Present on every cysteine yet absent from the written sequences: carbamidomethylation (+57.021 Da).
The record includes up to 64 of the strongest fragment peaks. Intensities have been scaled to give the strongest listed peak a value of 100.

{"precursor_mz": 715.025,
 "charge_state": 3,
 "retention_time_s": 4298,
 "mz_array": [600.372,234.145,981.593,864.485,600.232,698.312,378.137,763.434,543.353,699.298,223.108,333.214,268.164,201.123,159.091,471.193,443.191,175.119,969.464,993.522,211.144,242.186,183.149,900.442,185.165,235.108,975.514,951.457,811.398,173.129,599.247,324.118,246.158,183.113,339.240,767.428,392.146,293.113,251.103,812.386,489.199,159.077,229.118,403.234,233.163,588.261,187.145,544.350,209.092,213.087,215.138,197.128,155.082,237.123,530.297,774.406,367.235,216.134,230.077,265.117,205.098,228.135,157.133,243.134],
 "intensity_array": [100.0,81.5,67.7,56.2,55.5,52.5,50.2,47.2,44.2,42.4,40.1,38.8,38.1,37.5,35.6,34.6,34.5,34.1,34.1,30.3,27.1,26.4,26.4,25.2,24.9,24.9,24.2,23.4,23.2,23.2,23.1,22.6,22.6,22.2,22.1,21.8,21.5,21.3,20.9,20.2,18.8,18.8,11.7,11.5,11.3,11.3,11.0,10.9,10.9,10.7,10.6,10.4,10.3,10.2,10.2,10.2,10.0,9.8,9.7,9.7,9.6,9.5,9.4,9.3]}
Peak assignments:
* 234.145 = y2
* 333.214 = y3
* 543.353 = y5
* 600.372 = y6
* 763.434 = y7
* 864.485 = y8
* 993.522 = y9
* 900.442 = b8
* 216.134 = y2-H2O
* 215.138 = y4-NH3++
* 975.514 = y9-H2O
* 209.092 = b2-NH3
* 324.118 = b3-NH3
* 471.193 = b4-NH3
* 599.247 = b5-H2O
* 600.232 = b5-NH3
* 698.312 = b6-H2O
* 699.298 = b6-NH3
* 811.398 = b7-H2O
* 812.386 = b7-NH3
* 969.464 = b9-H2O
* 155.082 = internal GP
* 159.077 = internal AS
* 183.149 = internal PL-CO
* 201.123 = internal EV-CO
* 211.144 = internal PL
* 213.087 = internal PD
* 223.108 = internal SY-CO
* 229.118 = internal EV
* 237.123 = internal TY-CO
* 251.103 = internal SY
* 265.117 = internal TY
* 268.164 = internal GPL
* 293.113 = internal YE
* 367.235 = internal GPLV
* 392.146 = internal DFE
* 489.199 = internal PDFE
Match: QPDFEVLASYETYGPLVSK
Certainty: 0.90
Close rivals: -
Molecular formula: C99H147N21O32; Backbone bonds with an ion: 8 of 18; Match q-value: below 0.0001; Protein's organism: Phaeodactylum tricornutum; Order not fixed by the main ion series: Q1-A8, S9-Y10, P15-L16, S18-K19

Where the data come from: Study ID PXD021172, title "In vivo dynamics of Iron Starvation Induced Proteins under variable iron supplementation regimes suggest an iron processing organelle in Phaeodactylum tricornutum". Biological source: Phaeodactylum tricornutum. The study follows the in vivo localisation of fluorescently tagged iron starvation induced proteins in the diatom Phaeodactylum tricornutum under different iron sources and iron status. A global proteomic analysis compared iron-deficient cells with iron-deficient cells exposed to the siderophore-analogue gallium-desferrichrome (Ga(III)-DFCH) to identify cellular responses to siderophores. Proteolysis: trypsin. The peptides were measured on Q Exactive Plus.